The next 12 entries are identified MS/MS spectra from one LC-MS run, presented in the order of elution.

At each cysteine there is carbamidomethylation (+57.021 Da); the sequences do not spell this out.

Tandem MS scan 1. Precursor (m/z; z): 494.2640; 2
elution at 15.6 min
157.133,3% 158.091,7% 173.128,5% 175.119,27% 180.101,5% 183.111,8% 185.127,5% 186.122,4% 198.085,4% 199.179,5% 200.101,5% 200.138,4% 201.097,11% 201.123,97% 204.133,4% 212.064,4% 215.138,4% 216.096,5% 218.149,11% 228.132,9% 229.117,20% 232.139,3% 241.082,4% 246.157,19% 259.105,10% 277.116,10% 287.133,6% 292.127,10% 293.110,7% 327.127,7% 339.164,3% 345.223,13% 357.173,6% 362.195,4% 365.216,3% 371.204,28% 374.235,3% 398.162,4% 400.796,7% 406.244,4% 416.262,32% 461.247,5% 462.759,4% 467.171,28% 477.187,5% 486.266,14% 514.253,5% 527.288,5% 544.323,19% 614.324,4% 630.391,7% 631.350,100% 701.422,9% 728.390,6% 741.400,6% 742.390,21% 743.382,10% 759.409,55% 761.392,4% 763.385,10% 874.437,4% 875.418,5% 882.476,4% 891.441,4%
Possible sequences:
- DLQSQAVAR - 99%
Labelled peaks: 175.119: y1, 246.157: y2, 345.223: y3, 416.262: y4, 544.323: y5, 631.350: y6, 759.409: y7, 229.117: b2, 357.173: b3, 158.091: y1-NH3, 527.288: y5-NH3, 614.324: y6-NH3, 741.400: y7-H2O, 742.390: y7-NH3, 371.204: y7-H2O++, 339.164: b3-H2O, 201.123: a2, 198.085: internal QS-H2O, 200.101: internal QA, 216.096: internal QS, 287.133: internal SQA

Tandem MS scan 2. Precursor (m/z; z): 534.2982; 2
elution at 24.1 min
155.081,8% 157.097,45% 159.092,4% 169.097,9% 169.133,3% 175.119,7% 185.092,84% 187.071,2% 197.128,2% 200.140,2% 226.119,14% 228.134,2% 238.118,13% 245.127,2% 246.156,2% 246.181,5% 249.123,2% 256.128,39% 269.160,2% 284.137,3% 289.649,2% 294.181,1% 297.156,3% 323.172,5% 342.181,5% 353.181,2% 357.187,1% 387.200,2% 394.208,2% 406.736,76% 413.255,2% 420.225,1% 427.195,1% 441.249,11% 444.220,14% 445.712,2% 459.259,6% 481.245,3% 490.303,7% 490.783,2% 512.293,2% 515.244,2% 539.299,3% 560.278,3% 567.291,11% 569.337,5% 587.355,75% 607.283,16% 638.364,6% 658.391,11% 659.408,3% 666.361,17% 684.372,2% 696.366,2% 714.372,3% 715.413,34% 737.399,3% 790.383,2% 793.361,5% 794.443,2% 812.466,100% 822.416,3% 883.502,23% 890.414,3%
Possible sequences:
- SPAPGAPPFVK - 99%
Labelled peaks: 246.181: y2, 490.303: y4, 587.355: y5, 294.181: y5++, 658.391: y6, 715.413: y7, 812.466: y8, 406.736: y8++, 883.502: y9, 490.783: y10++, 185.092: b2, 256.128: b3, 353.181: b4, 481.245: b6, 822.416: b9, 238.118: b3-H2O, 560.278: b7-H2O, 157.097: a2, 228.134: a3, 155.081: internal PG, 169.097: internal PA, 226.119: internal APG, 245.127: internal PF, 297.156: internal APGA, 323.172: internal PAPG, 342.181: internal PPF, 394.208: internal PAPGA, 420.225: internal PGAPP, 441.249: internal PPFV, 567.291: internal PGAPPF
Likely co-fragmented peptide: AKPVSSGSPWYGPDR [z=3] - 175.119: y1, 200.140: b2, 387.200: y3, 444.220: y4, 607.283: y5, 793.361: y6, 890.414: y7

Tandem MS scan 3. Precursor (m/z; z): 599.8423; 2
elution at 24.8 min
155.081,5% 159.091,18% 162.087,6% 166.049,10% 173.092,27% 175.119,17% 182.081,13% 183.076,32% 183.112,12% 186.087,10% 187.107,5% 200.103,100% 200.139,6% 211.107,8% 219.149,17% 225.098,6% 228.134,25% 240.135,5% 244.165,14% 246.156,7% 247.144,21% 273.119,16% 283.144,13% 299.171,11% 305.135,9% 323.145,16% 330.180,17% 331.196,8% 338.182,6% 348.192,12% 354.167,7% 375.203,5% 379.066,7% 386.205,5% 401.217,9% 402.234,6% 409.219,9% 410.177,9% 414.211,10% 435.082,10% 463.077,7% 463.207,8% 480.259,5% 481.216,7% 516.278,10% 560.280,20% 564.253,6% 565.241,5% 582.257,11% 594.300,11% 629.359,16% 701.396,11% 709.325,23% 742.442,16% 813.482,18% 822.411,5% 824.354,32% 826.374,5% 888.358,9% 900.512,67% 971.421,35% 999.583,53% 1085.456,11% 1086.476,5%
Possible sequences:
- AQVSALINASPK - 99%
Labelled peaks: 244.165: y2, 331.196: y3, 402.234: y4, 516.278: y5, 629.359: y6, 742.442: y7, 813.482: y8, 900.512: y9, 999.583: y10, 200.103: b2, 299.171: b3, 386.205: b4, 183.076: b2-NH3, 273.119: internal NAS
Likely co-fragmented peptide: LNFDDNAAYR [z=2] - 175.119: y1, 228.134: b2, 338.182: y2, 375.203: b3, 409.219: y3, 480.259: y4, 594.300: y5, 709.325: y6, 824.354: y7, 971.421: y8, 1085.456: y9

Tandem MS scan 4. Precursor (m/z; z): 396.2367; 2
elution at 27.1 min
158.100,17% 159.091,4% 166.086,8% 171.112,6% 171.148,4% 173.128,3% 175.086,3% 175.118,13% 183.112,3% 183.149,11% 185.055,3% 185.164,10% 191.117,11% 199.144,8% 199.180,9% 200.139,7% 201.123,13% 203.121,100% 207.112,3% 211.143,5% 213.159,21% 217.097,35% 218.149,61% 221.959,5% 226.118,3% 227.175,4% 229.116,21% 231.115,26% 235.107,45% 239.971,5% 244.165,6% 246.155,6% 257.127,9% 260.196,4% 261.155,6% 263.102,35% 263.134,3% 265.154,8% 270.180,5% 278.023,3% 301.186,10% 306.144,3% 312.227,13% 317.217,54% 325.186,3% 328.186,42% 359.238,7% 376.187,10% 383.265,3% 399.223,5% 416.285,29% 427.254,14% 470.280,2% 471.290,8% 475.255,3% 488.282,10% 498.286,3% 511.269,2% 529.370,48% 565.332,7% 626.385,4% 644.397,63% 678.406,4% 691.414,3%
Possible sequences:
- FDLVVAK - 99%
Labelled peaks: 218.149: y2, 317.217: y3, 416.285: y4, 529.370: y5, 644.397: y6, 263.102: b2, 376.187: b3, 475.255: b4, 200.139: y2-H2O, 201.123: y2-NH3, 626.385: y6-H2O, 235.107: a2, 171.112: internal VA, 171.148: internal VV-CO, 185.164: internal LV-CO, 199.144: internal VV, 213.159: internal LV, 229.116: internal DL, 270.180: internal VVA, 312.227: internal LVV, 328.186: internal DLV, 383.265: internal LVVA, 427.254: internal DLVV

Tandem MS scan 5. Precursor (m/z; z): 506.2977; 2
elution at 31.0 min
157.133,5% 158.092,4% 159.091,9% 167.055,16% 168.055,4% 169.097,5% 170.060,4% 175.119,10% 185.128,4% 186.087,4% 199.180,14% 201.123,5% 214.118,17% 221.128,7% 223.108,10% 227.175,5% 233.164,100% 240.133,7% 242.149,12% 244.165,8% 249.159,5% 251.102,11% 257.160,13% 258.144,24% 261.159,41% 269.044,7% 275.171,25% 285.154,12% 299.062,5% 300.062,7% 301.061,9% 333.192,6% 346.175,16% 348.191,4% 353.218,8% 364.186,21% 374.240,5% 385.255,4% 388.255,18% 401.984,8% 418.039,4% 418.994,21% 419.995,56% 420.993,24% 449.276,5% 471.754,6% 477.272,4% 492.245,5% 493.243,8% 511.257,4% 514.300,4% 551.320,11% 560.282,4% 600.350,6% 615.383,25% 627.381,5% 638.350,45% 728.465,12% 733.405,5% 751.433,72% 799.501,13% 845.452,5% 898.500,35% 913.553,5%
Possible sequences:
- IFISYIQK - 99%
Labelled peaks: 275.171: y2, 388.255: y3, 551.320: y4, 638.350: y5, 751.433: y6, 898.500: y7, 261.159: b2, 374.240: b3, 257.160: y2-H2O, 258.144: y2-NH3, 233.164: a2, 201.123: internal IS, 223.108: internal SY-CO, 242.149: internal IQ, 251.102: internal SY, 346.175: internal ISY-H2O, 348.191: internal FIS, 364.186: internal ISY, 477.272: internal ISYI, 492.245: internal SYIQ, 511.257: internal FISY

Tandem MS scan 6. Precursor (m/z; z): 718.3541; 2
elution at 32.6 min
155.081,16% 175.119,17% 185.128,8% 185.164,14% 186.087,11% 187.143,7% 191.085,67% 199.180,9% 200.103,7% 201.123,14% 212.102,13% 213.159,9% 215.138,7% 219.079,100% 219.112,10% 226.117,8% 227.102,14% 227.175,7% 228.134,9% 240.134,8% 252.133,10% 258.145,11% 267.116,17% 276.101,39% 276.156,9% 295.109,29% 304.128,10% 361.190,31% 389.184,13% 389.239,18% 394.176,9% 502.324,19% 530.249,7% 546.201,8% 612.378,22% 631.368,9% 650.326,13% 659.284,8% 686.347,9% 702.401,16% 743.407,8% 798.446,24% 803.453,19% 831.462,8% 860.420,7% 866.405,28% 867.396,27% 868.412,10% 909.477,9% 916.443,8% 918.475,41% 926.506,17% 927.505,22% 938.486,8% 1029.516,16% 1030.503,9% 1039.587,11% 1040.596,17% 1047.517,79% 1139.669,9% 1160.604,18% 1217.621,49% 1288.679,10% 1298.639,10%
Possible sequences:
- M(+15.99)AGIEDTAELLEK - 99%
Labelled peaks: 276.156: y2, 389.239: y3, 502.324: y4, 631.368: y5, 702.401: y6, 803.453: y7, 918.475: y8, 1047.517: y9, 1160.604: y10, 1217.621: y11, 219.079: b2, 276.101: b3, 389.184: b4, 258.145: y2-H2O, 1029.516: y9-H2O, 1030.503: y9-NH3, 155.081: b2-CH4SO, 212.102: b3-CH4SO, 191.085: a2, 361.190: a4, 199.180: internal LL-CO, 227.175: internal LL

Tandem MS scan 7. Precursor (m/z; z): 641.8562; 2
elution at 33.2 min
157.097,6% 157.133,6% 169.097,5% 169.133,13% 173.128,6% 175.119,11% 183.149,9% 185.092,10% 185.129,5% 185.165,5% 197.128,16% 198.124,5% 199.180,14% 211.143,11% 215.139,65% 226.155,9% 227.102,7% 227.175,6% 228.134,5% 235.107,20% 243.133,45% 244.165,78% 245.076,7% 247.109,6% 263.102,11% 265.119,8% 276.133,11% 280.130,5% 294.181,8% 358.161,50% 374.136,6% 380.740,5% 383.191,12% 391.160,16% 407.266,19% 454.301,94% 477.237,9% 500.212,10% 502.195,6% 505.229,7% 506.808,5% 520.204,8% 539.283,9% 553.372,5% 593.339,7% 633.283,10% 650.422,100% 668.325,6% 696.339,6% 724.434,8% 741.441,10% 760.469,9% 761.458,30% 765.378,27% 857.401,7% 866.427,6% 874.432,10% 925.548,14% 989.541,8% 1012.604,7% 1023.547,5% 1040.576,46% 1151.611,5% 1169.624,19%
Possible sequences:
- IEDFQPVPLPK - 99%
Labelled peaks: 244.165: y2, 454.301: y4, 553.372: y5, 650.422: y6, 925.548: y8, 1040.576: y9, 1169.624: y10, 243.133: b2, 358.161: b3, 505.229: b4, 633.283: b5, 226.155: y2-H2O, 761.458: y7-NH3, 1023.547: y9-NH3, 1151.611: y10-H2O, 215.139: a2, 477.237: a4, 169.133: internal PV-CO, 183.149: internal PL-CO, 197.128: internal PV, 211.143: internal PL, 235.107: internal DF-CO, 245.076: internal ED, 263.102: internal DF, 276.133: internal FQ, 294.181: internal PVP, 391.160: internal DFQ, 407.266: internal PVPL, 520.204: internal EDFQ

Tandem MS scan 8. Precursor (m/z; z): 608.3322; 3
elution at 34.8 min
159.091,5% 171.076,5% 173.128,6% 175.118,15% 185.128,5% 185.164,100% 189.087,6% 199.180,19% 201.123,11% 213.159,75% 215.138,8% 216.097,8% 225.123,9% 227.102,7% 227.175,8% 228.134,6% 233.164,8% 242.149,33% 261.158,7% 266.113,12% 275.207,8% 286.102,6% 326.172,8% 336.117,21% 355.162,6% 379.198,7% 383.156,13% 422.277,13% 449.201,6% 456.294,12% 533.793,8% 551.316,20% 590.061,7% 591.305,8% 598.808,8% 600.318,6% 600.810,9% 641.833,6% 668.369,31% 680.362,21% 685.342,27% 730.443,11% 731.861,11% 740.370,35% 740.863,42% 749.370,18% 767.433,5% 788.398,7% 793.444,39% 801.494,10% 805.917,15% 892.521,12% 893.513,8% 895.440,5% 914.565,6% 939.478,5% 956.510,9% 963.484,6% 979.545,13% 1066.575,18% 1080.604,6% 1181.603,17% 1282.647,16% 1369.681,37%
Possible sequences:
- VLIQSTDSSVLEEFKK - 99%
Labelled peaks: 275.207: y2, 422.277: y3, 551.316: y4, 680.362: y5, 793.444: y6, 892.521: y7, 979.545: y8, 1066.575: y9, 533.793: y9++, 1181.603: y10, 591.305: y10++, 1282.647: y11, 641.833: y11++, 1369.681: y12, 685.342: y12++, 749.370: y13++, 805.917: y14++, 213.159: b2, 740.863: y13-NH3++, 740.370: b7-NH3, 185.164: a2, 171.076: internal ST-H2O, 189.087: internal ST, 199.180: internal LI-CO, 216.097: internal QS, 227.175: internal LI, 242.149: internal IQ

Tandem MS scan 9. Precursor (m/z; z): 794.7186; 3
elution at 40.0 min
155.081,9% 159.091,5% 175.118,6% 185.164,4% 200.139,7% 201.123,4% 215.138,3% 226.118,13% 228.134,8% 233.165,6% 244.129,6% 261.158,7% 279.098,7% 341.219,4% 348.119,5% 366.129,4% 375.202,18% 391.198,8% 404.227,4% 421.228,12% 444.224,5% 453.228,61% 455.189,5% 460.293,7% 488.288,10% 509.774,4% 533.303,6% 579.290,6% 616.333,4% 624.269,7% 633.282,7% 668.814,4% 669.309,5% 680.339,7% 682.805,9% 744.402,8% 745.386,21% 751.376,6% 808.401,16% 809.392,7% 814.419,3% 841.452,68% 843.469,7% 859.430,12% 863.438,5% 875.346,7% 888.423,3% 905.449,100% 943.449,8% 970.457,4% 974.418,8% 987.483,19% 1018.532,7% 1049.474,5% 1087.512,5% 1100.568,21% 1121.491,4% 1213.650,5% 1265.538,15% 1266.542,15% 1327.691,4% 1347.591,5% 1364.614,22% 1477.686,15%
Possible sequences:
- DKFPGANDFGSEVIPGATSLGM(+15.99)R - 99%
Labelled peaks: 175.118: y1, 579.290: y5, 680.339: y6, 751.376: y7, 808.401: y8, 905.449: y9, 453.228: y9++, 1018.532: y10, 509.774: y10++, 244.129: b2, 391.198: b3, 1049.474: b10, 1265.538: b12, 633.282: b12++, 1364.614: b13, 682.805: b13++, 1477.686: b14, 744.402: y8-CH4SO, 841.452: y9-CH4SO, 888.423: y9-NH3, 421.228: y9-CH4SO++, 444.224: y9-H2O++, 1100.568: y11-NH3, 987.483: y20-H2O++, 226.118: b2-H2O, 624.269: b12-H2O++, 1347.591: b13-NH3, 155.081: internal PG, 201.123: internal SL, 455.189: internal PGAND, 1266.542: b12 iso1

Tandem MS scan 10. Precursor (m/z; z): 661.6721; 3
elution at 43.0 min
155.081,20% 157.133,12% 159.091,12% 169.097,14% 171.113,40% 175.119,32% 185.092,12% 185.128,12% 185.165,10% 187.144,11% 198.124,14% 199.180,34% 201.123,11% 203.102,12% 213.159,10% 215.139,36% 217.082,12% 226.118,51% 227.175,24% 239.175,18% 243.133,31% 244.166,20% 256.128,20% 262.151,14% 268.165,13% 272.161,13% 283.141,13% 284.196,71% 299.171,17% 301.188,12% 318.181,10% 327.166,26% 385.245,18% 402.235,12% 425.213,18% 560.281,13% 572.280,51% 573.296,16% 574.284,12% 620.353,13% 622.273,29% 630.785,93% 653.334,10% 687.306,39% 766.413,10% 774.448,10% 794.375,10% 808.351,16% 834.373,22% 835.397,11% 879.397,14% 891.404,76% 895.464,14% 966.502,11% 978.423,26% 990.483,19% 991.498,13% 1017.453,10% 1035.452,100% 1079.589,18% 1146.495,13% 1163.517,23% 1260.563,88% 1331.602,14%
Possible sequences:
- GIIITGPAPQGSGFDFYSR - 99%
Labelled peaks: 175.119: y1, 262.151: y2, 425.213: y3, 572.280: y4, 687.306: y5, 834.373: y6, 891.404: y7, 978.423: y8, 1035.452: y9, 1163.517: y10, 1260.563: y11, 630.785: y11++, 1331.602: y12, 171.113: b2, 284.196: b3, 1017.453: y9-H2O, 1146.495: y10-NH3, 622.273: y11-NH3++, 155.081: internal GP, 169.097: internal PA, 187.144: internal IT-CO, 198.124: internal PQ-CO, 199.180: internal II-CO, 215.139: internal IT, 226.118: internal PQ, 227.175: internal II, 256.128: internal TGP, 272.161: internal ITG, 283.141: internal PQG, 327.166: internal TGPA, 385.245: internal IITG

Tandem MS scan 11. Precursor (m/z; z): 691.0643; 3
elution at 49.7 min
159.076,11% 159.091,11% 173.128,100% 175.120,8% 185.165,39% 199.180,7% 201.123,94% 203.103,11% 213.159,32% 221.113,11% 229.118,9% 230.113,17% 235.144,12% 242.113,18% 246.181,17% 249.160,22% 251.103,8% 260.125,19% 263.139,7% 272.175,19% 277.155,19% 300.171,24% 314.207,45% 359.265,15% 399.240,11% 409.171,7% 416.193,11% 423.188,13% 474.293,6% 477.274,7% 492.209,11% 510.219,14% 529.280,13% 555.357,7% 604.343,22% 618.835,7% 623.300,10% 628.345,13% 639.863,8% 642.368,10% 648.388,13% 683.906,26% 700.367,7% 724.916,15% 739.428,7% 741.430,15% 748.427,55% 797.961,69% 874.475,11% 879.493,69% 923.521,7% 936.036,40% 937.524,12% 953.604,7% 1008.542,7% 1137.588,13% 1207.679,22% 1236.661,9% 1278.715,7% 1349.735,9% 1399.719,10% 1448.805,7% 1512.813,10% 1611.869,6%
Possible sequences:
- SLLYVEAADRPGLIVDLVK - 99%
Labelled peaks: 246.181: y2, 359.265: y3, 474.293: y4, 953.604: y9, 555.357: y10++, 648.388: y12++, 683.906: y13++, 748.427: y14++, 797.961: y15++, 879.493: y16++, 936.036: y17++, 201.123: b2, 314.207: b3, 477.274: b4, 739.428: y14-H2O++, 173.128: a2, 185.165: internal IV-CO, 213.159: internal IV, 229.118: internal VE, 235.144: internal YV-CO, 249.160: internal LY-CO, 263.139: internal YV, 277.155: internal LY

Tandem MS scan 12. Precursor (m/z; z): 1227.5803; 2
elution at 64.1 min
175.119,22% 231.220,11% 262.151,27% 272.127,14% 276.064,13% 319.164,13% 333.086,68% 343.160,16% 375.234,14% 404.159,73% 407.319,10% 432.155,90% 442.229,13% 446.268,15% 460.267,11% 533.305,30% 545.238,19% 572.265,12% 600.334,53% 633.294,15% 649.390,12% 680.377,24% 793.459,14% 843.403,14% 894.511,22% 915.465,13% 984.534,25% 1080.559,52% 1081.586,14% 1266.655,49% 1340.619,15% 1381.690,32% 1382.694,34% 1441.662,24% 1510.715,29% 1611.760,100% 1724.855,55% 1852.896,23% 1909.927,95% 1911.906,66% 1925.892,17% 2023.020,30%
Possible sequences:
- CDGVIGQLTEDWGETLFSALSR - 99%
Labelled peaks: 175.119: y1, 262.151: y2, 375.234: y3, 446.268: y4, 533.305: y5, 680.377: y6, 793.459: y7, 894.511: y8, 1080.559: y10, 1266.655: y11, 1381.690: y12, 1510.715: y13, 1611.760: y14, 1724.855: y15, 1852.896: y16, 1909.927: y17, 2023.020: y18, 276.064: b2, 333.086: b3, 432.155: b4, 545.238: b5, 843.403: b8, 404.159: a4, 1382.694: y12 iso1

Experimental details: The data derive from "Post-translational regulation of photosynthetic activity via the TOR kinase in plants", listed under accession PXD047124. This sample is of Nicotiana benthamiana origin. Sample details: material: leaf; treatment: biotin labelling; time: 30 min; extract: streptavidin enrichment of biotinylated proteins. Proteins were digested with trypsin. Instrument = Q Exactive; fragmentation = HCD.